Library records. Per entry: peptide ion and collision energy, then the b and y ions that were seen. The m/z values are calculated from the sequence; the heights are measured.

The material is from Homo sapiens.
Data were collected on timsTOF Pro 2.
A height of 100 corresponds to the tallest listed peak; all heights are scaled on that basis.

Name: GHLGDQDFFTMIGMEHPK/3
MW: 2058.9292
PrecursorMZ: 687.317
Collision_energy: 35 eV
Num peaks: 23
308.172 42 b3
381.224 36 y3
406.210 60 y7++
480.220 40 b5
509.225 50 b9++
510.267 47 y4
559.749 38 b10++
595.788 28 y10++
608.279 47 b6
641.308 52 y5
698.329 100 y6
723.306 68 b7
811.413 77 y7
870.374 26 b8
908.893 25 b16++
933.432 50 y16++
942.454 29 y8
957.419 15 b17++
1017.442 15 b9
1043.501 27 y9
1118.490 47 b10
1190.570 16 y10
1249.531 24 b11

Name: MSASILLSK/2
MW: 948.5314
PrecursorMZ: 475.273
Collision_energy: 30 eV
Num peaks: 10
234.145 20 y2
347.229 14 y3
377.149 25 b4
460.313 23 y4
490.233 12 b5
573.397 24 y5
603.317 2 b6
660.429 16 y6
731.466 60 y7
818.498 100 y8

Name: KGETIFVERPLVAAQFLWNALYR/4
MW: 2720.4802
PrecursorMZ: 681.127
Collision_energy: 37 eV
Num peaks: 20
315.166 33 b3
338.182 68 y2
411.716 52 y6++
451.266 43 y3
522.303 38 y4
529.298 8 b5
635.861 58 b11++
636.346 49 y5
685.396 59 b12++
720.914 37 b13++
756.433 74 b14++
820.462 84 b15++
822.426 100 y6
893.996 70 b16++
904.477 23 b8
935.510 12 y7
950.538 53 b17++
974.034 36 y16++
1082.578 58 y8
1097.102 5 y18++

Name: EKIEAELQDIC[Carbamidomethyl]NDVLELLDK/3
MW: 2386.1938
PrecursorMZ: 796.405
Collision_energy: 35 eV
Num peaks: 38
258.145 26 b2
262.140 28 y2
375.224 17 y3
407.221 19 b7++
471.251 26 b8++
488.308 29 y4
500.271 8 b4
528.764 26 b9++
571.309 48 b5
585.306 22 b10++
609.805 51 y10++
617.350 21 y5
665.321 14 b11++
666.347 20 y11++
700.351 9 b6
722.343 15 b12++
723.861 13 y12++
730.435 100 y6
779.856 16 b13++
787.890 36 y13++
813.435 18 b7
829.391 30 b14++
829.503 18 y7
844.432 41 y14++
885.933 17 b15++
908.953 13 y15++
941.494 4 b8
944.472 15 y16++
944.530 43 y8
950.454 15 b16++
1006.996 39 b17++
1056.521 24 b9
1058.573 19 y9
1065.535 26 y18++
1169.605 9 b10
1218.604 19 y10
1331.688 4 y11
1446.714 13 y12

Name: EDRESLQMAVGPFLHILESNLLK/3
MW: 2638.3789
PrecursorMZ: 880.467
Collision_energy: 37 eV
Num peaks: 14
530.221 40 b4
530.740 89 b9++
574.356 65 y5
580.274 100 b10++
590.358 28 y10++
617.253 74 b5
703.398 38 y6
816.483 48 y7
855.917 20 b15++
929.567 56 y8
1060.473 59 b9
1159.541 20 b10
1216.563 45 b11
1247.144 86 b22++

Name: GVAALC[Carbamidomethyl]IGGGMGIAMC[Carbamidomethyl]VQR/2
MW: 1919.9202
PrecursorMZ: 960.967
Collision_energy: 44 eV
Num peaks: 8
412.255 80 b5
572.286 87 b6
685.370 95 b7
764.354 100 y6
799.413 59 b9
987.475 57 b11
1236.565 53 y12
1349.649 44 y13

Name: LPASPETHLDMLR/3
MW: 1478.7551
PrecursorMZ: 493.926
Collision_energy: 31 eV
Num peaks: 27
211.144 12 b2
282.181 5 b3
288.203 4 y2
369.213 6 b4
392.710 21 y6++
417.211 8 b8++
419.243 30 y3
443.234 34 y7++
507.755 30 y8++
534.270 44 y4
556.282 100 y9++
595.309 5 b6
596.787 7 b11++
599.798 64 y10++
635.316 30 y11++
647.354 83 y5
653.329 3 b12++
683.843 14 y12++
696.356 2 b7
784.413 44 y6
833.415 3 b8
885.461 57 y7
1014.504 20 y8
1111.556 26 y9
1192.567 1 b11
1198.589 9 y10
1269.626 3 y11

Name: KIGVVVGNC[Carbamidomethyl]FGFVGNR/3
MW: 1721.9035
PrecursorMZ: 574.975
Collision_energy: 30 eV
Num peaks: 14
346.183 71 y3
384.242 79 b8++
445.252 35 y4
497.345 99 b5
592.320 100 y5
596.413 77 b6
649.342 82 y6
689.371 43 b13++
767.477 66 b8
796.410 40 y7
927.508 62 b9
956.441 70 y8
1127.505 45 y10
1278.666 8 b12

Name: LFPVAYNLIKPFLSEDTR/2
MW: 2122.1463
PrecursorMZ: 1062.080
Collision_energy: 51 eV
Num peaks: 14
276.167 56 y2
391.194 65 y3
528.318 82 b5
607.268 55 y5
691.381 41 b6
805.424 66 b7
867.421 46 y7
918.508 49 b8
964.473 43 y8
1031.592 10 b9
1092.568 100 y9
1205.652 69 y10
1318.737 44 y11
1432.779 19 y12

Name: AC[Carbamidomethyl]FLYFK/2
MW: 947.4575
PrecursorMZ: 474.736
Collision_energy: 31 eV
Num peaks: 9
232.075 23 b2
294.181 18 y2
379.143 21 b3
457.245 100 y3
492.228 17 b4
570.329 24 y4
655.291 21 b5
717.397 37 y5
877.428 19 y6

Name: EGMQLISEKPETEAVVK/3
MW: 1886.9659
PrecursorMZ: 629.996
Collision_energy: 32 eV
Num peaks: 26
246.181 14 y2
318.112 2 b3
416.287 19 y4
436.740 28 y8++
446.170 5 b4
500.787 28 y9++
545.329 14 y5
557.284 22 b10++
559.254 18 b5
565.309 23 y10++
608.825 100 y11++
646.377 22 y6
665.367 36 y12++
672.329 21 b12++
672.339 14 b6
721.909 77 y13++
759.371 9 b7
775.420 14 y7
785.938 34 y14++
851.458 15 y15++
872.472 37 y8
879.969 49 y16++
888.413 11 b8
1000.567 8 y9
1129.610 6 y10
1216.642 11 y11